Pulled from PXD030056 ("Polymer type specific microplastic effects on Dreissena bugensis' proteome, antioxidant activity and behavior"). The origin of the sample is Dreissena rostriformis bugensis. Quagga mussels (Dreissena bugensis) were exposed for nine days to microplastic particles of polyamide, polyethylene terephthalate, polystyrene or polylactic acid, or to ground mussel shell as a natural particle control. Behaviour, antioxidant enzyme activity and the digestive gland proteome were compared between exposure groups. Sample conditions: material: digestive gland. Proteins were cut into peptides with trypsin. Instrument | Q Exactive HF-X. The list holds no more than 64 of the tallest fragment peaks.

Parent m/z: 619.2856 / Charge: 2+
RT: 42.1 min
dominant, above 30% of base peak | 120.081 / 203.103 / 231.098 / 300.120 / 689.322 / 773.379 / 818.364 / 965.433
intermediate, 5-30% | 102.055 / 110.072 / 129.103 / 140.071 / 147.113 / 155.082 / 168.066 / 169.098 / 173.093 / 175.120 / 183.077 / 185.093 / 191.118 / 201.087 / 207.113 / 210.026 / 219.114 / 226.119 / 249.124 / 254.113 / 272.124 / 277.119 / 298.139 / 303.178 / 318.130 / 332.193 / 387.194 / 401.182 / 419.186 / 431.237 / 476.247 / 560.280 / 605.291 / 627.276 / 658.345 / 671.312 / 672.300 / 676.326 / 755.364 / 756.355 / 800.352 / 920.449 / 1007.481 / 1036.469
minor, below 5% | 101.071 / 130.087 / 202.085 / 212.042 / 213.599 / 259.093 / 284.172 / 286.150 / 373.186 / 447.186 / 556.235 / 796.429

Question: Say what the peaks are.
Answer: [(102.055, "immonium E"), (120.081, "immonium F"), (129.103, "y1-H2O"), (130.087, "y1-NH3"), (147.113, "y1"), (169.098, "internal PA"), (202.085, "internal SN"), (203.103, "a2"), (231.098, "b2"), (298.139, "internal PAE"), (300.120, "b3-H2O"), (318.130, "b3"), (332.193, "y3"), (387.194, "y8++"), (447.186, "b4-H2O"), (476.247, "y5"), (556.235, "internal PAEGSN"), (605.291, "y6"), (676.326, "y7"), (755.364, "y8-H2O"), (756.355, "y8-NH3"), (773.379, "y8"), (920.449, "y9"), (1007.481, "y10")]

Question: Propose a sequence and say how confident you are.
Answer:
1) TESFPAEGSNAK - 99%
Another precursor seems to contribute: EAAFEEEQQR (2+, m/z 618.78): y1 175.120, b2 201.087, b3 272.124, y2 303.178, y3 431.237, y4 560.280, y5 689.322, y6 818.364, y7 965.433, y8 1036.469